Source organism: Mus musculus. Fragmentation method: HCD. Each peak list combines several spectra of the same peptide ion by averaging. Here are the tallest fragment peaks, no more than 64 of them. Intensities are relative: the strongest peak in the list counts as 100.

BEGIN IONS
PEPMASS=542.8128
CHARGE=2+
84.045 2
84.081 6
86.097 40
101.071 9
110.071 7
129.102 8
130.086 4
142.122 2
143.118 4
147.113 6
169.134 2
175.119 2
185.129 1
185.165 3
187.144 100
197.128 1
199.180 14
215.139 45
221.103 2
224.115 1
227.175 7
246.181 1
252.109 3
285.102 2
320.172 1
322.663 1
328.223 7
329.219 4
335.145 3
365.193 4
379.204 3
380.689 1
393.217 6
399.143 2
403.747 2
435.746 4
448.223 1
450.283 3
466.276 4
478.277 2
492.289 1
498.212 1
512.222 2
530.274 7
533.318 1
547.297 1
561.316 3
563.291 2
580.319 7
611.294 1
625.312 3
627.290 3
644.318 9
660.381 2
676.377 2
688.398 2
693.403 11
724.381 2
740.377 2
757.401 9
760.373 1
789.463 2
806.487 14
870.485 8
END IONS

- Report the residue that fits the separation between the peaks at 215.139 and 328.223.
  Taking the difference yields 113.084, in agreement with leucine or isoleucine (L/I), residue mass 113.084.

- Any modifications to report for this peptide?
  Yep: oxidation on M7.

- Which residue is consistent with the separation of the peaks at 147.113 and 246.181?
  The difference is 99.068, which corresponds to valine (V), residue mass 99.068.

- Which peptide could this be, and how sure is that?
  TLLLNHM[Oxidation]VK, confident, 99%

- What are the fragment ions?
  immonium K-NH3	84.081
immonium L/I	86.097
immonium H	110.071
y1-H2O	129.102
y1-NH3	130.086
y1	147.113
a2	187.144
b2-H2O	197.128
int(LL-CO)	199.180
b2	215.139
int(NH-CO)	224.115
int(LL)	227.175
y2	246.181
int(NH)	252.109
int(HM[Oxidation])	285.102
y5 2+	322.663
b3	328.223
y3-CH4SO	329.219
int(LNH)	365.193
y6 2+	379.204
y3	393.217
int(NHM[Oxidation])	399.143
y7-CH4SO 2+	403.747
y7 2+	435.746
y4-CH4SO	466.276
int(LLNH)	478.277
y8 2+	492.289
int(NHM[Oxidation]V)	498.212
int(LNHM[Oxidation])	512.222
y4	530.274
y5-CH4SO	580.319
y5-NH3	627.290
y5	644.318
y6-CH4SO	693.403
y6-NH3	740.377
y6	757.401
y7-CH4SO	806.487
y7	870.485

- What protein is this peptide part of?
  Transforming growth factor-beta-induced protein ig-h3 (Tgfbi, P82198), residues 433 to 441.

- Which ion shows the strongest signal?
  Ion a2 is the peak at m/z 187.144: the first 2 residues (TL), charge 1+, minus CO.

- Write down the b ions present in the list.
  b2 and b3.

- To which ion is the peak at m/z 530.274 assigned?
  Assignment for m/z 530.274: y4, i.e. the last 4 residues (HMVK), charge 1+.